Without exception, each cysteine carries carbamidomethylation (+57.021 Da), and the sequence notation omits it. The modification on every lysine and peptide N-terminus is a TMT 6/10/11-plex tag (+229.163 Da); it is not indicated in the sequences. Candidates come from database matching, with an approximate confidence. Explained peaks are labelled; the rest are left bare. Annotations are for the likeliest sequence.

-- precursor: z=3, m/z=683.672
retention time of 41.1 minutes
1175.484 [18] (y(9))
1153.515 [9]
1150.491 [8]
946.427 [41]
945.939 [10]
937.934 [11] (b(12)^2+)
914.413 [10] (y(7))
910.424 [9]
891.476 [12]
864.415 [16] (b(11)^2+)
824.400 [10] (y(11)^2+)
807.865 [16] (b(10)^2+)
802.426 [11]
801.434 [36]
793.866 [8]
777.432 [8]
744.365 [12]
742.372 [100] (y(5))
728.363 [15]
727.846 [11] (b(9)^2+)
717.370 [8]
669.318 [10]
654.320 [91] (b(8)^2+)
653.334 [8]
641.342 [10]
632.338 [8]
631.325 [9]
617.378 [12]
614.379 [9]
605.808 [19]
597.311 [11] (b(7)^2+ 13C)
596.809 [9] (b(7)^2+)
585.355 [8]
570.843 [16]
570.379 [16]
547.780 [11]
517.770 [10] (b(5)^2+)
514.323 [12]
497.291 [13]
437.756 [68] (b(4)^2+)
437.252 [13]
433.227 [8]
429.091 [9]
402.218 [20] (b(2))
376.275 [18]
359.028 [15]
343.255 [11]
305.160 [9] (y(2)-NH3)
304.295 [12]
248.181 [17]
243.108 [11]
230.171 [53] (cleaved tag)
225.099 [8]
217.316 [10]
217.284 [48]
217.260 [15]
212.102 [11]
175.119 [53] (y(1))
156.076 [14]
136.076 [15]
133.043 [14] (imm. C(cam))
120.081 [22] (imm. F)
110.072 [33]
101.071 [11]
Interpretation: GDKDCTGN[+0.9840]FCLFR - high
Mods: deamidation on N8
Explained intensity: 47%
Bonds covered: 10 of 12
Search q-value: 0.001
Neutral mass: 2047.994 Da
Order not shown by the fragments: G1-D2, K3-D4

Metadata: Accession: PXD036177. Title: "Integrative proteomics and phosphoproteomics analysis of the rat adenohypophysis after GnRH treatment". Organism: Rattus norvegicus. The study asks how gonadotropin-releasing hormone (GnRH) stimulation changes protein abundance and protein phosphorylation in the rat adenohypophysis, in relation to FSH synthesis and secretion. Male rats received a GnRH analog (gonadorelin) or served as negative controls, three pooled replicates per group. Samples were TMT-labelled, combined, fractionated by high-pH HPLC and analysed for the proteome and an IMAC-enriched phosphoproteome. The sample: material: adenohypophysis; multiplexed conditions: negative control and GnRH (gonadorelin) treated. For digestion, trypsin was used. Data were collected with HCD fragmentation on Q Exactive HF.